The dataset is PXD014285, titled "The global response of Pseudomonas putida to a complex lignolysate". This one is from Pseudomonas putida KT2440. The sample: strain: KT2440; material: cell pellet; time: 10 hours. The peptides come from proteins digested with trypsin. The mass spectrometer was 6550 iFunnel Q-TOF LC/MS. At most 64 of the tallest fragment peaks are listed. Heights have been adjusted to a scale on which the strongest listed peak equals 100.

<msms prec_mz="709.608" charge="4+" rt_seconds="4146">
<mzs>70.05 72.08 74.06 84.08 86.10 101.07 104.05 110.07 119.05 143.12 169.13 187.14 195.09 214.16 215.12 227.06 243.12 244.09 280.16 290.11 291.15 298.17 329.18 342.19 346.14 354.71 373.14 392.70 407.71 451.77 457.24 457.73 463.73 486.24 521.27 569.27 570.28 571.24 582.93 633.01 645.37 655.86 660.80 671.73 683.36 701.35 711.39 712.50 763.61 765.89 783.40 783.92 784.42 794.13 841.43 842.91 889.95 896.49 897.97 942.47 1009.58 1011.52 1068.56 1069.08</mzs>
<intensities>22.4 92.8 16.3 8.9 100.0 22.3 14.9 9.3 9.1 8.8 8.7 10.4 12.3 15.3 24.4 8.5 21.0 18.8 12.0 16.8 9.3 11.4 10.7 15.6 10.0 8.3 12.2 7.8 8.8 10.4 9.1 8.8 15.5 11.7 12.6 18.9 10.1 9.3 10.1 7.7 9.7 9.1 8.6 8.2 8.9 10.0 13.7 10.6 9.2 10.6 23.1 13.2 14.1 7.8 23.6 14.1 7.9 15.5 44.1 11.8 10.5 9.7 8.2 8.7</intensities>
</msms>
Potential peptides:
  MGTPVTINQVLDQETAQLIAEELGHK: very likely, 90%
PTMs: none | Elemental formula: C122H203N33O42S | Calculated monoisotopic mass: 2834.4484 Da | Explained intensity: 57% | Backbone bonds with an ion: 12 of 25 | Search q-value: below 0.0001 | From protein: Translation initiation factor IF-2 (infB, Q88DV7) | Organism: Pseudomonas putida | Order not fixed by the main ion series: M1-T3, P4-V5, T6-I7, Q13-Q17, A20-H25
Ions assigned: 74.06 (y1 2+), 783.40 (y7), 896.49 (y8), 1009.58 (y9), 783.92 (y14 2+), 841.43 (y15 2+), 897.97 (y16 2+), 1011.52 (y18 2+), 1068.56 (y19 2+), 290.11 (b3), 486.24 (b5), 942.47 (b9), 569.27 (b6-H2O), 195.09 (internal-GH), 244.09 (internal-DQ), 280.16 (internal-TPV-H2O), 298.17 (internal-TPV), 329.18 (internal-TIN), 373.14 (internal-DQE), 457.24 (internal-TINQ), 72.08 (immonium V), 86.10 (immonium L/I), 101.07 (immonium Q), 104.05 (immonium M), 110.07 (immonium H), 784.42 (y14 2+ isotope)